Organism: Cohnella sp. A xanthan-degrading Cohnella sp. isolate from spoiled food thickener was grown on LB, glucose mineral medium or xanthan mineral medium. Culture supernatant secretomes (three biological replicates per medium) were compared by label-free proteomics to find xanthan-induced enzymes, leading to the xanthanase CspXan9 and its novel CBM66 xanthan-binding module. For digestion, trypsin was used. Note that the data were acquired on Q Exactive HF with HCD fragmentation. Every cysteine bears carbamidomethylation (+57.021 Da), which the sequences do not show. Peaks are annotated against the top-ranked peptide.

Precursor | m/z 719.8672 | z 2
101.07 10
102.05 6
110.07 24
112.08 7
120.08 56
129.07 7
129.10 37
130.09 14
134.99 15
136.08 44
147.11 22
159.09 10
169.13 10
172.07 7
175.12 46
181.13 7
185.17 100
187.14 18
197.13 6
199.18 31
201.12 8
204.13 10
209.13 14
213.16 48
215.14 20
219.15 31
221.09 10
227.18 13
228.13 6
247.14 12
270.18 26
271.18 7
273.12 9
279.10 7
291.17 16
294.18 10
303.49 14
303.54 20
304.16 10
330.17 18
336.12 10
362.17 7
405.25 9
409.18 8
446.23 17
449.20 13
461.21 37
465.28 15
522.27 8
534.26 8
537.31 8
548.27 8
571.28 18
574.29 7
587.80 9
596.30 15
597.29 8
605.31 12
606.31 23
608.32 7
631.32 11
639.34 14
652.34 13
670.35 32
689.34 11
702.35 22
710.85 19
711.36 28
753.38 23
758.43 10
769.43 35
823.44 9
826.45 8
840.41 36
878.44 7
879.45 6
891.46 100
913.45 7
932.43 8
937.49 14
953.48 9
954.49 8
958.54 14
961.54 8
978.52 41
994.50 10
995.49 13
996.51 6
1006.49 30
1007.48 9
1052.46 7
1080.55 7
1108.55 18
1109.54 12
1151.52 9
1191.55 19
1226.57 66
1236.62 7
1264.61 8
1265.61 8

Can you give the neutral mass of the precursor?
1437.720 Da; that is (m/z − 1.00728) times 2.

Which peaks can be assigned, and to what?
175.12  y1
304.16  y2
534.26  y4
891.46  y7
446.23  y7++
1006.49  y8
1226.57  y10
213.16  b2
270.18  b3
548.27  b5
1264.61  b11
185.17  a2
1236.62  a11
710.85  prec-H2O++
711.36  prec-NH3++
336.12  internal GYD
449.20  internal LGYD
102.05  imm. E
120.08  imm. F
136.08  imm. Y
1265.61  b11 M+1

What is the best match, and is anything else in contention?
VLGYDPFLTEER
Estimated probability: 99%